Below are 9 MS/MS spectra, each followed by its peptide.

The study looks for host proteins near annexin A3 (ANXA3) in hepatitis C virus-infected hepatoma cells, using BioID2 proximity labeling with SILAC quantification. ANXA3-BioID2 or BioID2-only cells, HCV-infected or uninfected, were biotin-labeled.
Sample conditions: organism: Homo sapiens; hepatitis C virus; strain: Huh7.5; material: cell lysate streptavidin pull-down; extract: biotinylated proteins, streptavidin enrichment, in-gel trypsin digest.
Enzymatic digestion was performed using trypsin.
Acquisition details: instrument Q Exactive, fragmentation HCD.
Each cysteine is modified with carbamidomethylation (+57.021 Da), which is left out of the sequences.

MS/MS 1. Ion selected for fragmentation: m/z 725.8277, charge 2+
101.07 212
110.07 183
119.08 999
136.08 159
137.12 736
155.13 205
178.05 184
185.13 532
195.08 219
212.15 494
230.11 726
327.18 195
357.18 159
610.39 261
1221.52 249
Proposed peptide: TQSTDDEYALDGK[+8.0142], probability 0.85
Neutral mass: 1449.641 Da
Peak identities: 101.07 Q immonium; 136.08 Y immonium; 137.12 y1-H2O; 155.13 y1; 212.15 y2; 230.11 b2; 327.18 y3; 357.18 int. ALDG

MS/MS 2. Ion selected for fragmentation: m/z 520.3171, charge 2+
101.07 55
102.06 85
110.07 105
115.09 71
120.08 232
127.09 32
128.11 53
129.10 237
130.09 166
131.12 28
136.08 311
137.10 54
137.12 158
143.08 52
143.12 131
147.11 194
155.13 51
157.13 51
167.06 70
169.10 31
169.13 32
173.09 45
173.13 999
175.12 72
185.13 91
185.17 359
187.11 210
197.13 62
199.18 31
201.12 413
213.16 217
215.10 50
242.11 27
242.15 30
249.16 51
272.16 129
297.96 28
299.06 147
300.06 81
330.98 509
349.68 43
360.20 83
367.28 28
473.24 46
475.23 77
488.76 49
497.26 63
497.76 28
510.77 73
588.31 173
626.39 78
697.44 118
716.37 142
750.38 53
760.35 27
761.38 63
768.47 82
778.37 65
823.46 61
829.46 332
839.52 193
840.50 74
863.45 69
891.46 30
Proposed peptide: SIAAATSALVK[+8.0142], probability 0.99
Neutral mass: 1038.620 Da
Peak identities: 137.12 y1-H2O; 155.13 y1; 173.13 a2; 201.12 b2; 272.16 b3; 367.28 y3; 497.26 b6-H2O; 626.39 y6; 697.44 y7; 768.47 y8; 839.52 y9

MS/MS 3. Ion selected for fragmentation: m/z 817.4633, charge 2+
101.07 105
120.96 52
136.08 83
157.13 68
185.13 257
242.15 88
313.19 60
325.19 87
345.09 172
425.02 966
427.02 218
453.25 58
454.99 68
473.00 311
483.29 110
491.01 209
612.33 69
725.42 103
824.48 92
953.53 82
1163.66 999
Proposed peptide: LAGTQPLEVLEAVQR[+10.0083], probability 0.99
Neutral mass: 1632.912 Da
Peak identities: 101.07 Q immonium; 157.13 a2; 185.13 b2; 242.15 b3; 313.19 y2; 325.19 b4-H2O; 483.29 y4; 612.33 y5; 725.42 y6; 824.48 y7; 953.53 y8; 1163.66 y10

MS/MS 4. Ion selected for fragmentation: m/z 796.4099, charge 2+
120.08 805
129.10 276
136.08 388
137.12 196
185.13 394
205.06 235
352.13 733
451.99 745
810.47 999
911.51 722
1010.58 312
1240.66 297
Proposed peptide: M[+15.9949]GFTEVTPVTGASLR[+10.0083], probability 0.90
Neutral mass: 1590.805 Da
Peak identities: 120.08 F immonium; 185.13 y1; 205.06 b2; 352.13 b3; 810.47 y8; 911.51 y9; 1010.58 y10; 1240.66 y12

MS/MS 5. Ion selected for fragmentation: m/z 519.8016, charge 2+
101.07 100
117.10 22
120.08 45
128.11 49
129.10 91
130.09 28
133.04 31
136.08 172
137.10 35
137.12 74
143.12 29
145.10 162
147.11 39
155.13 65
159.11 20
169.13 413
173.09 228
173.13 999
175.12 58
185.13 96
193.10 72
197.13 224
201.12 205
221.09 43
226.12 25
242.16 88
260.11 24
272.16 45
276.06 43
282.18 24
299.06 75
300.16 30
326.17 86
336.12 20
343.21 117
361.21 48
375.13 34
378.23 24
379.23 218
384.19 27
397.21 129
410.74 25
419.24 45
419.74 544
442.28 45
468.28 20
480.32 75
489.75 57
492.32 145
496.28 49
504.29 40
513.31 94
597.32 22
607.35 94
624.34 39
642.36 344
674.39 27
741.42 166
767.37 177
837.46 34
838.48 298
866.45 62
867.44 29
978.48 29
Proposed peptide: TVPVEAVTSK[+8.0142], probability 0.99
Neutral mass: 1037.589 Da
Peak identities: 137.12 y1-H2O; 155.13 y1; 169.13 int. VP-CO; 173.13 a2; 197.13 int. VP; 201.12 b2; 242.16 y2; 272.16 int. AVT; 300.16 int. VEA; 326.17 int. PVE; 343.21 y3; 379.23 b4-H2O; 397.21 int. PVEA; 410.74 y8-H2O²⁺; 419.74 y8²⁺; 442.28 y4; 496.28 int. PVEAV; 513.31 y5; 597.32 b6; 624.34 y6-H2O; 642.36 y6; 741.42 y7; 838.48 y8

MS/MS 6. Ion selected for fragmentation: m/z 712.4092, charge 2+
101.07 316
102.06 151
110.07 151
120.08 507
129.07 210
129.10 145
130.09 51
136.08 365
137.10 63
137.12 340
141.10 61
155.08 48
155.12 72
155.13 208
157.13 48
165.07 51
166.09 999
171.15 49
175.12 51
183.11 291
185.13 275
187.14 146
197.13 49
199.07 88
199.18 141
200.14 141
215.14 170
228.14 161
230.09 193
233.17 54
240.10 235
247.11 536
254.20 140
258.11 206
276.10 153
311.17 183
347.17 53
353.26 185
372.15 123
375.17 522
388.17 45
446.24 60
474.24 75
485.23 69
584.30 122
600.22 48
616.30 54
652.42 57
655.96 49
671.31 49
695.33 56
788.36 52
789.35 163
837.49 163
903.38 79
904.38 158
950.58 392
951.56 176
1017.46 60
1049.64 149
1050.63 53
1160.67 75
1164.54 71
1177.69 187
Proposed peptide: VM[+15.9949]QVLNADAIVVK[+8.0142], probability 0.99
Neutral mass: 1422.804 Da
Peak identities: 101.07 Q immonium; 137.12 y1-H2O; 155.13 y1; 183.11 b2-CH4SO; 247.11 b2; 254.20 y2; 258.11 int. ADA; 311.17 b3-CH4SO; 347.17 a3; 353.26 y3; 372.15 int. NADA; 375.17 b3; 446.24 a4; 474.24 b4; 652.42 y6; 837.49 y8; 950.58 y9; 1049.64 y10; 1160.67 y11-NH3; 1177.69 y11

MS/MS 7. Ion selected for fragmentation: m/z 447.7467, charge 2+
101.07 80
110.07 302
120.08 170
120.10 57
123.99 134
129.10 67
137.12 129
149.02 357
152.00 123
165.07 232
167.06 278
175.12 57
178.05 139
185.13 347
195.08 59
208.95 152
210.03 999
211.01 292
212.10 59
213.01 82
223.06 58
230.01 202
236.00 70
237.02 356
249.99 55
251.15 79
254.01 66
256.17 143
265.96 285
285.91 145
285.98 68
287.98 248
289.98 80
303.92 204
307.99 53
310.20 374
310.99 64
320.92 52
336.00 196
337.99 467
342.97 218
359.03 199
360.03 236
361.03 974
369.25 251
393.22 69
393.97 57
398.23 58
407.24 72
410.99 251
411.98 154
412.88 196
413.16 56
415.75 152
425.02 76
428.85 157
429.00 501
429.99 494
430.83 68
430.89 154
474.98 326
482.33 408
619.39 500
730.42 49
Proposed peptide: M[+15.9949]QHLIAR[+10.0083], probability 0.99
Neutral mass: 893.479 Da
Peak identities: 101.07 Q immonium; 110.07 H immonium; 185.13 y1; 212.10 b2-CH4SO; 256.17 y2; 310.20 y5²⁺; 369.25 y3; 413.16 b3; 415.75 parent-CH4SO²⁺; 482.33 y4; 619.39 y5; 730.42 y6-NH3

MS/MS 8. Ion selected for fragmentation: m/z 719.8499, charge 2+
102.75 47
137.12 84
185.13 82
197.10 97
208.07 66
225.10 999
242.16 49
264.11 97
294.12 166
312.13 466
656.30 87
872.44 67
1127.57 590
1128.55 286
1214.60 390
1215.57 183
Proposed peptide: SHSPSASQSGSQLR[+10.0083], probability 0.90
Neutral mass: 1437.685 Da
Peak identities: 185.13 y1; 197.10 a2; 225.10 b2; 294.12 b3-H2O; 312.13 b3; 872.44 y8; 1127.57 y11; 1214.60 y12

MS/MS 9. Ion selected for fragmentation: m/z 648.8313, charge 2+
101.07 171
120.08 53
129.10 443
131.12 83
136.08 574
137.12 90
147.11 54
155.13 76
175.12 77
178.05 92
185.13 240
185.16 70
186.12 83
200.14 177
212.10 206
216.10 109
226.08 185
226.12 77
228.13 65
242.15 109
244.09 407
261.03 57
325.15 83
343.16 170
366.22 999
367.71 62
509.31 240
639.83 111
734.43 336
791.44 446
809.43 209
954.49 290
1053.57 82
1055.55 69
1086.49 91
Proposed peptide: QDVYGPQPQVR[+10.0083], probability 0.99
Neutral mass: 1295.648 Da
Peak identities: 101.07 a1; 136.08 Y immonium; 185.13 y1; 200.14 int. QV-CO; 216.10 a2; 226.08 b2-H2O; 226.12 int. PQ; 228.13 int. QV; 244.09 b2; 325.15 b3-H2O; 343.16 b3; 367.71 y6²⁺; 509.31 y4; 639.83 parent-H2O²⁺; 734.43 y6; 791.44 y7; 954.49 y8; 1053.57 y9